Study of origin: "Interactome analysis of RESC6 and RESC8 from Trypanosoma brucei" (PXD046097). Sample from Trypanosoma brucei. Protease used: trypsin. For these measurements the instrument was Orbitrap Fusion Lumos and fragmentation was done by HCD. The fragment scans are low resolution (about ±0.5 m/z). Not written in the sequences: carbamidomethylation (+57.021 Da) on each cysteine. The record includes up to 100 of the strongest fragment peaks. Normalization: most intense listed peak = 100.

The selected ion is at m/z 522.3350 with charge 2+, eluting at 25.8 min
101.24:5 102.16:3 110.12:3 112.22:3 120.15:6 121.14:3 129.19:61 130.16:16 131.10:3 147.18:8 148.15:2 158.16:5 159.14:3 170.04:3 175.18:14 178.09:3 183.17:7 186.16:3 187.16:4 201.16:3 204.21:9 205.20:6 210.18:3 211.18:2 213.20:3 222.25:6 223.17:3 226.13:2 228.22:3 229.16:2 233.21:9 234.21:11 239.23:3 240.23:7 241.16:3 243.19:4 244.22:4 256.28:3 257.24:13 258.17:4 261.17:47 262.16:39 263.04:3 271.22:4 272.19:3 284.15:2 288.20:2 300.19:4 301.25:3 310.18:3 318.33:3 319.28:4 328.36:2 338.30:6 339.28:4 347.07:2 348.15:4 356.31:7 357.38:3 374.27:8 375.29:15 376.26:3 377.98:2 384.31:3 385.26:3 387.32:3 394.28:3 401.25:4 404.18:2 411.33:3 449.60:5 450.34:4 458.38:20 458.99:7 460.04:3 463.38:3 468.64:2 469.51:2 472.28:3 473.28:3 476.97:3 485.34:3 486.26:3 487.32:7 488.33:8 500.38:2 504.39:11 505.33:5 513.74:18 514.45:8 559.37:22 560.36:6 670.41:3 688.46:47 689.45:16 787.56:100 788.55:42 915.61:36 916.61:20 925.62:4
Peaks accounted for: {"101.24": "a1", "158.16": "y1-NH3", "175.18": "y1", "234.21": "b4-H2O^2", "239.23": "b2-H2O", "240.23": "b2-NH3", "257.24": "b2", "288.20": "y2", "328.36": "a3", "338.30": "b3-H2O", "356.31": "b3", "384.31": "y3-NH3", "401.25": "y3", "458.38": "y8^2", "485.34": "b4", "488.33": "y4", "559.37": "y5", "560.36": "y5 isotope", "670.41": "y6-H2O", "688.46": "y6", "689.45": "y6 isotope", "787.56": "y7", "788.55": "y7 isotope", "915.61": "y8", "916.61": "y8 isotope"}
Best match: KKVEASLLR
Confidence: 99%
Modifications: none | Chemical formula: C46H86N14O13 | Mass error: +5.3 ppm | Bond coverage: 8 of 8 | Protein's organism: Trypanosoma brucei